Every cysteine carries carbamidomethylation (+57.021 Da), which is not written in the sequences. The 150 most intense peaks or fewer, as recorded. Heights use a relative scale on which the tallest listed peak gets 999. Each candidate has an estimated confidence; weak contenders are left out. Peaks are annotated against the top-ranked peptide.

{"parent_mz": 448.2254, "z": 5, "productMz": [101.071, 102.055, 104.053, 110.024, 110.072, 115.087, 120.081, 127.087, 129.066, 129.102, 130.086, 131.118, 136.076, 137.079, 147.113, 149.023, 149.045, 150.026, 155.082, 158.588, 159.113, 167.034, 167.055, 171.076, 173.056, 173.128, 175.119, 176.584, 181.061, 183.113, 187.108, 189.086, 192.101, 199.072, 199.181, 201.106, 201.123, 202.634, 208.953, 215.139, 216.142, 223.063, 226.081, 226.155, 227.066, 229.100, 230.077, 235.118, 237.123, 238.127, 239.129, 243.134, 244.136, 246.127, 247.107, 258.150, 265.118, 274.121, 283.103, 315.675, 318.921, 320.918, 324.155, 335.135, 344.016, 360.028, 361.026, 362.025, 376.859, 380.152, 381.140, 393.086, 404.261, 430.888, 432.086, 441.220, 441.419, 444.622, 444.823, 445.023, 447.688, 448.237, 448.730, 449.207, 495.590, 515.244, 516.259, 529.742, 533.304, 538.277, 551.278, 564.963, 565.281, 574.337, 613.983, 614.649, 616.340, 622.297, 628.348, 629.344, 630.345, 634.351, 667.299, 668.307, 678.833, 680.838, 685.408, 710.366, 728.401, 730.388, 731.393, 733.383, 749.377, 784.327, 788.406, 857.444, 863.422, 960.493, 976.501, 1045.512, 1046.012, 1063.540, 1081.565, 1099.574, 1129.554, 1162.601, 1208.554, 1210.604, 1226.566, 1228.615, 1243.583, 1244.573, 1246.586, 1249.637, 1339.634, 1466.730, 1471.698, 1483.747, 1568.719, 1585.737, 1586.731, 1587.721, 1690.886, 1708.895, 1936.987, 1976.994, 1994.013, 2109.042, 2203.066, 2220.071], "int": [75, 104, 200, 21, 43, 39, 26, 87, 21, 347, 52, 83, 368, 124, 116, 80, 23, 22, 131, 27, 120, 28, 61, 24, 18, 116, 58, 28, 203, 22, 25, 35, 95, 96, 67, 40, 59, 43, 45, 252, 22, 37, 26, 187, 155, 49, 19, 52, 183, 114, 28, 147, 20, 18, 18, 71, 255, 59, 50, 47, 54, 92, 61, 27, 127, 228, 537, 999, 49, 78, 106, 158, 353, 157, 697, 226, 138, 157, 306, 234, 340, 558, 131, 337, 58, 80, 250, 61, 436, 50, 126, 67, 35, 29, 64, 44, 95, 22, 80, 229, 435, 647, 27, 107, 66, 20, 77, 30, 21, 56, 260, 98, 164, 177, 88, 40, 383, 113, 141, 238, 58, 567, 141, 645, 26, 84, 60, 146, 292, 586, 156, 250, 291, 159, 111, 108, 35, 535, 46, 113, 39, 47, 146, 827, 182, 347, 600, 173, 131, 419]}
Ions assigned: y1 +K (147.113) | y3 +TR (404.261) | y3^2+ (202.634) | y4 +E (533.304) | y5 +T (634.351) | y6 +D (749.377) | y7 +N (863.422) | y8 +L (976.501) | y9 +S (1063.540) | y10 +V (1162.601) | y11 +S (1249.637) | y13 +PH (1483.747) | y15 +PK (1708.895) | y16^3+ +M (613.983) | y17 +P (1936.987) | y18 +G (1994.013) | y19 +D (2109.042) | y1-H2O (129.102) | y1-NH3 (130.086) | y4-H2O^2+ (258.150) | y5-H2O (616.340) | y13-NH3 (1466.730) | y15-H2O (1690.886) | y17-NH3^2+ (960.493) | y18-NH3 (1976.994) | b2-H2O (226.081) | b2-NH3 (227.066) | b3-H2O (283.103) | b4-H2O (380.152) | b4-NH3 (381.140) | b10-NH3^2+ (529.742) | b12-H2O (1243.583) | b12-NH3 (1244.573) | b12-H2O^2+ (622.297) | b13-H2O^2+ (678.833) | b14-NH3 (1471.698) | b15-H2O (1585.737) | a1 (101.071) | parent-H2O^5+ (444.622) | parent-NH3^5+ (444.823) | int. GP-CO (127.087) | int. GP (155.082) | int. SV-CO (159.113) | int. DG (173.056) | int. SL-CO (173.128) | int. SL-H2O (183.113) | int. SV (187.108) | int. PM-CO (201.106) | int. SL (201.123) | int. PK (226.155) | int. PM (229.100) | int. ND (230.077) | int. PH (235.118) | imm. E (102.055) | imm. M (104.053) | imm. H (110.072) | parent-NH3^5+ M+1 (445.023) | b15-H2O M+1 (1586.731) | b15-H2O M+2 (1587.721)
First choice: QDGPMPKPHSVSLNDTETRK
Probability: 99%
Intensity explained: 43% | Cleavages seen: 16 of 19 | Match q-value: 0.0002 | Observed mass: 2236.091 Da | Stretches of unproven order: P6-K7, P8-H9, T18-R19

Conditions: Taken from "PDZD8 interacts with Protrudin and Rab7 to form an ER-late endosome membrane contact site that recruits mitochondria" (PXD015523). The material is from Homo sapiens. Sample details: strain: HCT116; material: cells; treatment: DSP crosslinking; extract: immunoprecipitation, on-bead tryptic digest. The protein sample was treated with trypsin for digestion. Recorded on Q Exactive Plus. Charge deconvolution was applied to those fragments whose charge was readable.